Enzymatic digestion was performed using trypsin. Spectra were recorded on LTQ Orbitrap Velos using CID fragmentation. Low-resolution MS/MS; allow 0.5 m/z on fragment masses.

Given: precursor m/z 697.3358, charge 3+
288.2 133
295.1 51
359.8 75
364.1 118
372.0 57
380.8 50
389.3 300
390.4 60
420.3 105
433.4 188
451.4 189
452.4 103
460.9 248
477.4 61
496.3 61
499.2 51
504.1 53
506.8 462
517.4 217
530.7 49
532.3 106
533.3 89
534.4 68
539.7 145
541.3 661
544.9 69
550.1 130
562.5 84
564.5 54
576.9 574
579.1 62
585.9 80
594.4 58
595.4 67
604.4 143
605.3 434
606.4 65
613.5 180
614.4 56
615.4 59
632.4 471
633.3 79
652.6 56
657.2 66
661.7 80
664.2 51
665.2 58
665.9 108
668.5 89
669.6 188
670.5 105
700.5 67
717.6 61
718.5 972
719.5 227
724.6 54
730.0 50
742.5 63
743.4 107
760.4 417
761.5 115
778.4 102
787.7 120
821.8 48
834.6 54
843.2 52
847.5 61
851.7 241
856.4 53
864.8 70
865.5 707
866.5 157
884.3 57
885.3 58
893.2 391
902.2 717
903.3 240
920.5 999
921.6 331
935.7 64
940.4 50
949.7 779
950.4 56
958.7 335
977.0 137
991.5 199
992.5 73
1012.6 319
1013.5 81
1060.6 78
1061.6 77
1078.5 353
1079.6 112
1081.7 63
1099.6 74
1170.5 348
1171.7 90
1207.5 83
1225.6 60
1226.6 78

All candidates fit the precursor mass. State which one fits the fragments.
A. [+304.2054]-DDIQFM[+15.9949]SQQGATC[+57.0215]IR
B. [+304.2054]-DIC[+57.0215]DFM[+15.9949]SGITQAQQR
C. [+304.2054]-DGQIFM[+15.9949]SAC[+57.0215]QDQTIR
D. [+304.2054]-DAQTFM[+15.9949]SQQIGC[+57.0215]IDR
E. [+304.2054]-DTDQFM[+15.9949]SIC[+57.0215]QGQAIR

Which one? C, [+304.2054]-DGQIFM[+15.9949]SAC[+57.0215]QDQTIR.

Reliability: almost certain, 99%
Fragment assignments: 920.5 (y(7)), 718.5 (b(4)), 949.7 (b(14)-H2O(2+)), 902.2 (b(13)(2+)), 865.5 (b(5)), 541.3 (b(7)-H2O(2+)), 576.9 (b(8)-H2O(2+)), 632.4 (y(5)), 605.3 (b(3)), 760.4 (y(6)), 893.2 (b(13)-H2O(2+)), 1078.5 (y(9)), 1170.5 (b(8)), 958.7 (b(14)(2+)), 921.6 (y(7) 13C), 1012.6 (b(6)), 389.3 (y(3)), 460.9 (y(7)(2+)), 851.7 (b(12)(2+)), 719.5 (b(4) 13C), 517.4 (y(4)), 991.5 (y(8)), 613.5 (y(10)(2+)), 866.5 (b(5) 13C), 539.7 (y(9)(2+)), 604.4 (y(10)-H2O(2+)), 288.2 (y(2)), 787.7 (b(11)(2+)), 761.5 (y(6) 13C), 1079.6 (y(9) 13C), 665.9 (b(9)(2+)), 743.4 (y(12)(2+) or y(6)-NH3), 420.3 (b(1)), 778.4 (b(11)-H2O(2+)), 1171.7 (b(8) 13C), 1013.5 (b(6) 13C), 585.9 (b(8)(2+)), 633.3 (y(5) 13C), 1099.6 (b(7)), 992.5 (y(8) 13C), 700.5 (b(4)-H2O), 606.4 (b(3) 13C), 742.5 (y(6)-H2O), 496.3 (y(8)(2+)), 847.5 (b(5)-H2O), 477.4 (b(2)), 1225.6 (y(10)), 390.4 (y(3) 13C), 730.0 (b(10)(2+))